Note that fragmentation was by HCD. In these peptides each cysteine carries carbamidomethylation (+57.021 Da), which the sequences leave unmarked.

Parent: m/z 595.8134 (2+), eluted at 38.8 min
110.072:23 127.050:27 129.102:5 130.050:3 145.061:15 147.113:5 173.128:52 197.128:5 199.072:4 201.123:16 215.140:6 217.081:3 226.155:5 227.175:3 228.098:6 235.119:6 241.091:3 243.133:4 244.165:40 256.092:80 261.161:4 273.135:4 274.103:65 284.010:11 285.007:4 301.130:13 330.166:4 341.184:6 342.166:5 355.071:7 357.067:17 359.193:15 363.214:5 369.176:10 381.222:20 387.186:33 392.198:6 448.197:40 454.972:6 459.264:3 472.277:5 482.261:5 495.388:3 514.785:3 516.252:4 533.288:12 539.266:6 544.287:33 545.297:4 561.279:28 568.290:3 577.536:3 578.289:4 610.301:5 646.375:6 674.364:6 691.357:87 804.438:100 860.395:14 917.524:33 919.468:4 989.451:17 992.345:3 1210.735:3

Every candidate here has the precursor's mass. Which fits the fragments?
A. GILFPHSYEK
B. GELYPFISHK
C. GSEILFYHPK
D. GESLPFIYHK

Best fit: C
Matched fragment ions of the b and y series: 1 for A, 1 for B, 11 for C and 6 for D.

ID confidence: very high, 99%
Ions assigned:
- 147.113: y1
- 244.165: y2
- 381.222: y3
- 544.287: y4
- 691.357: y5
- 804.438: y6
- 917.524: y7
- 459.264: y7^2
- 145.061: b2
- 274.103: b3
- 387.186: b4
- 129.102: y1-H2O
- 226.155: y2-H2O
- 363.214: y3-H2O
- 514.785: y8-H2O^2
- 127.050: b2-H2O
- 256.092: b3-H2O
- 369.176: b4-H2O
- 482.261: b5-H2O
- 359.193: a4
- 199.072: int(SE-H2O)
- 215.140: int(EI-CO)
- 217.081: int(SE)
- 227.175: int(IL)
- 235.119: int(HP)
- 243.133: int(EI)
- 261.161: int(LF)
- 273.135: int(YH-CO)
- 301.130: int(YH)
- 330.166: int(SEI)
- 448.197: int(FYH)
- 561.279: int(LFYH)
- 110.072: imm H